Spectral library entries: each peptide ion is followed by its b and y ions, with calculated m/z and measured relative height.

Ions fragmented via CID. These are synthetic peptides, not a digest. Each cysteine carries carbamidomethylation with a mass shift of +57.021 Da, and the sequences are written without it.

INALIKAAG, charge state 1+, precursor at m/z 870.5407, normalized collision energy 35
299.171:10 <b3>
346.208:9 <y4>
412.255:24 <b4>
459.293:5 <y5>
525.340:30 <b5>
572.377:3 <y6>
643.414:3 <y7>
653.434:9 <b6>
724.472:79 <b7>
795.509:100 <b8>

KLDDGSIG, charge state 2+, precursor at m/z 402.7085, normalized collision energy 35
189.123:13 <y2>
242.186:2 <b2>
308.650:5 <b6++>
333.177:2 <y4>
357.213:28 <b3>
365.193:100 <b7++>
448.204:3 <y5>
472.240:2 <b4>
529.262:2 <b5>
563.231:4 <y6>
616.294:73 <b6>
729.378:35 <b7>

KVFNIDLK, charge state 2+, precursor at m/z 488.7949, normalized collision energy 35
147.113:4 <y1>
228.171:3 <b2>
260.197:69 <y2>
375.239:4 <b3>
424.747:1 <y7++>
602.366:7 <b5>
717.393:100 <b6>
749.419:30 <y6>
830.477:6 <b7>
848.488:27 <y7>

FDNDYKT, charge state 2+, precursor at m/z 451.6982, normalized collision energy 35
248.160:13 <y2>
263.103:53 <b2>
263.629:5 <y4++>
320.650:2 <y5++>
377.146:9 <b3>
378.164:9 <y6++>
392.169:32 <b6++>
411.224:65 <y3>
492.173:61 <b4>
526.251:17 <y4>
640.294:100 <y5>
655.236:38 <b5>
755.321:27 <y6>
783.331:57 <b6>

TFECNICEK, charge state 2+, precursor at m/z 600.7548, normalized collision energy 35
249.123:24 <b2>
276.155:3 <y2>
378.166:8 <b3>
436.186:37 <y3>
476.697:18 <y7++>
538.197:5 <b4>
549.270:7 <y4>
550.231:12 <y8++>
652.240:2 <b5>
663.313:16 <y5>
765.324:11 <b6>
823.344:40 <y6>
925.354:3 <b7>
952.386:100 <y7>
1054.397:5 <b8>

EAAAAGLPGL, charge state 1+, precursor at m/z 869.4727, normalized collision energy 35
286.176:4 <y3>
399.260:2 <y4>
414.198:1 <b5>
456.282:2 <y5>
471.220:4 <b6>
527.319:3 <y6>
584.304:100 <b7>
598.356:2 <y7>
669.393:2 <y8>
681.357:3 <b8>
738.378:3 <b9>

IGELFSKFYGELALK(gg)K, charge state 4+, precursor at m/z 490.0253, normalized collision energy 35
147.113:1 <y1>
171.113:2 <b2>
251.671:7 <y3++>
287.190:17 <y4++>
300.155:6 <b3>
343.732:17 <y5++>
388.221:1 <b7++>
389.251:28 <y2>
394.889:1 <y9+++>
413.239:5 <b4>
436.764:3 <y7++>
461.755:13 <b8++>
466.598:2 <y11+++>
502.335:60 <y3>
515.621:3 <y12+++>
518.295:2 <y8++>
543.287:2 <b9++>
553.315:5 <y13+++>
560.308:20 <b5>
571.798:3 <b10++>
573.372:46 <y4>
591.830:3 <y9++>
596.329:11 <y14+++>
604.329:3 <b15+++>
615.337:100 <y15+++>
636.319:47 <b11++>
647.340:3 <b6>
655.877:1 <y10++>
686.456:6 <y5>
692.861:37 <b12++>
699.393:2 <y11++>
728.380:8 <b13++>
772.927:4 <y12++>
775.435:3 <b7>
829.469:2 <y13++>
922.503:2 <b8>
1085.567:1 <b9>
1271.631:2 <b11>

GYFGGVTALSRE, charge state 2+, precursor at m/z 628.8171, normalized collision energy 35
221.092:4 <b2>
304.162:7 <y2>
368.160:5 <b3>
391.194:28 <y3>
425.182:4 <b4>
445.241:3 <y9++>
482.203:10 <b5>
504.278:29 <y4>
518.775:25 <y10++>
555.291:30 <b11++>
575.315:30 <y5>
581.272:28 <b6>
600.306:4 <y11++>
676.362:100 <y6>
682.320:8 <b7>
753.357:11 <b8>
775.431:16 <y7>
832.452:25 <y8>
866.441:15 <b9>
889.474:45 <y9>
953.473:6 <b10>
1036.542:8 <y10>
1109.574:8 <b11>